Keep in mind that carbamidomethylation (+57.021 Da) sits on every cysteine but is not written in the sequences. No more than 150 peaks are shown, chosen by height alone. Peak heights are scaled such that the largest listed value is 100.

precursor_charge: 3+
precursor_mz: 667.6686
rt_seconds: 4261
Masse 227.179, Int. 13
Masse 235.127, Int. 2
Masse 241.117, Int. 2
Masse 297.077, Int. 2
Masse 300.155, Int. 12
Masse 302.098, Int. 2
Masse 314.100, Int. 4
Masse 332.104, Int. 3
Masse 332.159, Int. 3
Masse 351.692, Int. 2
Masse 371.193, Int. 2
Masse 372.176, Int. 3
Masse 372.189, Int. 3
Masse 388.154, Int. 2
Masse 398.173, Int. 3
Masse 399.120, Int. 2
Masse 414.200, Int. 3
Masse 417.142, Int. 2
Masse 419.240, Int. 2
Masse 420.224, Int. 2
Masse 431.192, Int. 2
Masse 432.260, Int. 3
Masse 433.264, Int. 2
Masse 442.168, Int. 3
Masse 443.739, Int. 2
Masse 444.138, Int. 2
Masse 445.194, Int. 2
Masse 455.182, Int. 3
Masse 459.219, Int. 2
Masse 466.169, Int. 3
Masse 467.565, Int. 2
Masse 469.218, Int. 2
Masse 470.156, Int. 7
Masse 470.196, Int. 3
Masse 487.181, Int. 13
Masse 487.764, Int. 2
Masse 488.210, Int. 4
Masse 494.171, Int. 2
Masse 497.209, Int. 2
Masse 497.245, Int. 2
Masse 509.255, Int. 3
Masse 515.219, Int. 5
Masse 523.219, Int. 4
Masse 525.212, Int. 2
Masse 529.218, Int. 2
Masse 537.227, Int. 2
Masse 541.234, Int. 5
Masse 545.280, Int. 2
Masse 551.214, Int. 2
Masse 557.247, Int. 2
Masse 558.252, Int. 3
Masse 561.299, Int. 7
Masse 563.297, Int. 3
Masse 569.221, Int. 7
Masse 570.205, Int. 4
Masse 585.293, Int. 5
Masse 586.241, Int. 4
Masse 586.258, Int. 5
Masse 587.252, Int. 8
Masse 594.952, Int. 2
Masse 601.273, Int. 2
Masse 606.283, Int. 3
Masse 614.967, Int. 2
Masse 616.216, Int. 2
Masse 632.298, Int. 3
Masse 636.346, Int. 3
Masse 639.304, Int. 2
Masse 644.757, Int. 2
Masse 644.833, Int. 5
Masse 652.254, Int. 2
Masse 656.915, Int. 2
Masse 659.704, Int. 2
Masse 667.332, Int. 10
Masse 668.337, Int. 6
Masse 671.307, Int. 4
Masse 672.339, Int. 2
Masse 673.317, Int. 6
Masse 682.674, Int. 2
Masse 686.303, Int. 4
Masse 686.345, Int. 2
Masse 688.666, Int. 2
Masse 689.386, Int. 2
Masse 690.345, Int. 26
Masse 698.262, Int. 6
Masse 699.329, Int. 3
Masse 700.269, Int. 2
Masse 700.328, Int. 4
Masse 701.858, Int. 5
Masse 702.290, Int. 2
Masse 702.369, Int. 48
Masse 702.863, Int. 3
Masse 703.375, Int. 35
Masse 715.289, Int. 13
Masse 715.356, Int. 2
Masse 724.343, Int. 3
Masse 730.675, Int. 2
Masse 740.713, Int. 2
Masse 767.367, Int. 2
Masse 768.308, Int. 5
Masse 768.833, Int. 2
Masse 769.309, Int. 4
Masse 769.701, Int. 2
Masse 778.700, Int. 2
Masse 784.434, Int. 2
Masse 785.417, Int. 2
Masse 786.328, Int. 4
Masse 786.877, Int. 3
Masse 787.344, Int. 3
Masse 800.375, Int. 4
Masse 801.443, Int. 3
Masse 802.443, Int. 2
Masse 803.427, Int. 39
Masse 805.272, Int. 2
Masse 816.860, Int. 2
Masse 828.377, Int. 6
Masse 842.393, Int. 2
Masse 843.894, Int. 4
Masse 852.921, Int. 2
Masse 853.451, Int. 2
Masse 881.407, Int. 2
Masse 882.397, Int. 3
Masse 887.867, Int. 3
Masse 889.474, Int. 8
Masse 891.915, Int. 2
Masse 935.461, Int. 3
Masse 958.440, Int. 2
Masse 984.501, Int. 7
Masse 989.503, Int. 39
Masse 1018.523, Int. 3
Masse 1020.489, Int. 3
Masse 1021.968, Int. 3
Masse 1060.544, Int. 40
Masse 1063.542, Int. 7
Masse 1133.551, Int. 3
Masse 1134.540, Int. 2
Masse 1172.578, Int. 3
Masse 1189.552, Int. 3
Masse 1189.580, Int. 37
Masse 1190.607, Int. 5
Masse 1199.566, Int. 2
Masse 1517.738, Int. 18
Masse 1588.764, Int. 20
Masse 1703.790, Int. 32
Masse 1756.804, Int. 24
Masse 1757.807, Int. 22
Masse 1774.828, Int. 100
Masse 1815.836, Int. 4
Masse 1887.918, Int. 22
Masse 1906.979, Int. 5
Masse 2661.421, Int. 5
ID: LLADADNVEAWIEEKER
Certainty: 99%
Chemical formula: C87H137N23O31 | Theoretical neutral mass: 1999.9851 Da | Precursor mass error: -0.6 ppm | Explained intensity: 51% | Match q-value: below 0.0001 | Measured neutral mass: 1999.984 Da
Fragment annotation:
432.260 → y_3 +KER
561.299 → y_4 +E
690.345 → y_5 +E
803.427 → y_6 +I
989.503 → y_7 +W
1060.544 → y_8 +A
1189.580 → y_9 +E
644.833 → y_10++ +V
701.858 → y_11++ +N
1517.738 → y_12 +D
1588.764 → y_13 +A
1703.790 → y_14 +D
1774.828 → y_15 +A
1887.918 → y_16 +L
227.179 → b_2 +LL
672.339 → y_5-H2O
673.317 → y_5-NH3
785.417 → y_6-H2O
1172.578 → y_9-NH3
843.894 → y_14-NH3++
1756.804 → y_15-H2O
935.461 → y_16-H2O++
300.155 → LAD internal
302.098 → DAD internal
371.193 → LADA internal
372.176 → IEE internal
414.200 → NVEA internal
433.264 → y_3 13C
1757.807 → y_15-H2O 13C
Probable second peptide in the scan: SLDESVPWFPR [z=2] - y_3 419.240, b_4 445.194, y_5 702.369, y_6 801.443

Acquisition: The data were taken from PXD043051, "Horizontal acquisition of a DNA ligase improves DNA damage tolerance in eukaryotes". The sample was obtained from Adineta vaga. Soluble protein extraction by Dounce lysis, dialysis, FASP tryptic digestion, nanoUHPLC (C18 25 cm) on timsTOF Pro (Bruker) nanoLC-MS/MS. Recorded for this sample: material: whole animal soluble protein extract. For digestion, trypsin was used. Run on timsTOF Pro.